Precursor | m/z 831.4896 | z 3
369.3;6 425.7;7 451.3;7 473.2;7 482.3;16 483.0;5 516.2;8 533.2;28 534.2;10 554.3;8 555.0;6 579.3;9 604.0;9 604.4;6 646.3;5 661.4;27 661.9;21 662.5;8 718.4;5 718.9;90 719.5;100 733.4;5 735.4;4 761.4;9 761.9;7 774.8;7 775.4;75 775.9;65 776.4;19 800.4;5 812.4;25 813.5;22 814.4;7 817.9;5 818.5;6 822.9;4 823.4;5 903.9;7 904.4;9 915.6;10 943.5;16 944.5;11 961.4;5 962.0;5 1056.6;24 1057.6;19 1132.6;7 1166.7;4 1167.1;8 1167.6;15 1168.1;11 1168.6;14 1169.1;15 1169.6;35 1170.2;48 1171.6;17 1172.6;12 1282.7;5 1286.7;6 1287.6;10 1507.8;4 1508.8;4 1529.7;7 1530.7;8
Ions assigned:
mz,ion
533.2,y5
646.3,y6
733.4,y7
943.5,y9
1056.6,y10
1171.6,y11
1286.7,y12
1529.7,y15
369.3,b1++
425.7,b2++
482.3,b3++
554.3,b5++
604.0,b6++
661.4,b7++
718.9,b8++
775.4,b9++
516.2,y5-NH3
812.4,y8-H2O
534.2,y5 isotope
944.5,y9 isotope
1057.6,y10 isotope
1172.6,y11 isotope
1530.7,y15 isotope
Candidate sequences: {"[TMTpro]-K[TMTpro]LIGSVDDLLPSLPSSSR": "99%"}
Modifications: a TMTpro tag on the N-terminus and a TMTpro tag on K1
Elemental formula: C98[13C]14H192N24[15N]4O34
Calculated mass: 2491.4507 Da
Precursor mass error: -1.5 ppm
Backbone bonds with an ion: 11 of 17
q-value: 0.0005
Taxon: Homo sapiens
Observed mass: 2491.447 Da

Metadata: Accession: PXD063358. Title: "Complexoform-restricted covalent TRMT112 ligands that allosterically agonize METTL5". Sample from Homo sapiens. Sample details: strain: Ramos; material: cells; extract: streptavidin enrichment of probe-labelled proteins (protein-directed ABPP); method: TMT multiplex, MS3, Orbitrap; multiplexed conditions: DMSO or competitors FWG-1A, FWG-1B, FWG-2A, FWG-2B (50 µM, 3 h) followed by alkyne probes FWG-3A, FWG-3B, FWG-4A, FWG-4B (10 µM, 1 h); fraction: 10. Peptides were generated by digestion with trypsin. For these spectra the fragmentation method was CID. Fragment m/z values are accurate only to about 0.5.